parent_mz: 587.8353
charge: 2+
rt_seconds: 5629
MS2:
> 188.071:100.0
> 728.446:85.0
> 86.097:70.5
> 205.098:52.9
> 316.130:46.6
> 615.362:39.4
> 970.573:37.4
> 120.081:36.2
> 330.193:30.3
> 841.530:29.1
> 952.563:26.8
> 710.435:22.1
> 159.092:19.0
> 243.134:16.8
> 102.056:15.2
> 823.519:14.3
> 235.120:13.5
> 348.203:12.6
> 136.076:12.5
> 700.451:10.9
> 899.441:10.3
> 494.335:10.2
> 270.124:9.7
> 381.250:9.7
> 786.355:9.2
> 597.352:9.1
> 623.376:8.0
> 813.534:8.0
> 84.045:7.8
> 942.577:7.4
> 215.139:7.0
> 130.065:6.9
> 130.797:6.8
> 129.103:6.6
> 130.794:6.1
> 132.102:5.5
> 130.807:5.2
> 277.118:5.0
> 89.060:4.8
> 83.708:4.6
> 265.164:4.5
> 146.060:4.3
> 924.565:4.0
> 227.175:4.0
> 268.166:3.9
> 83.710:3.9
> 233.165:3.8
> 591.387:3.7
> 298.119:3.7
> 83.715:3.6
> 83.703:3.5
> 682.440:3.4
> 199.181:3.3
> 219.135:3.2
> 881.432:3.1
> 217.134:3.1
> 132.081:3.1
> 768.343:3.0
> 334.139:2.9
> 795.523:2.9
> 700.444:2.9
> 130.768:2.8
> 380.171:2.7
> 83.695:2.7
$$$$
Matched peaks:
- y_1 +W, 205.098
- y_2 +E, 334.139
- b_2 +HP, 235.120
- b_3 +L, 348.203
- b_6 +PGL, 615.362
- b_7 +I, 728.446
- b_8 +L, 841.530
- b_9 +E, 970.573
- y_2-H2O, 316.130
- b_3-H2O, 330.193
- b_6-H2O, 597.352
- b_7-H2O, 710.435
- b_8-H2O, 823.519
- b_9-H2O, 952.563
- a_7, 700.451
- a_8, 813.534
- a_9, 942.577
- internal LI-CO, 199.181
- internal LE-CO, 215.139
- internal LI, 227.175
- internal LE, 243.134
- internal LPG, 268.166
- internal LPGL, 381.250
- internal PGLIL, 494.335
- internal PLPGLI, 591.387
- internal PGLILE, 623.376
- E-H2O immonium, 84.045
- L/I immonium, 86.097
- E immonium, 102.056
- W immonium, 159.092
Best candidate: HPLPGLILEW - near certain, 99%
Modified residues: none
Elemental formula: C58H87N13O13
Bonds covered: 6 of 9
From protein: DNA polymerase theta (POLQ, O75417)

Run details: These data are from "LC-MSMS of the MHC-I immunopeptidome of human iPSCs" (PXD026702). Sample: Homo sapiens. The sample: strain: Fibro-iPSC; material: cells; treatment: interferon gamma; dose: 40 ng/mL; time: 72 hours; extract: MHC class I immunoprecipitation (W6/32). Which protease was used? None; the peptides were measured undigested. Source instrument: Q Exactive HF.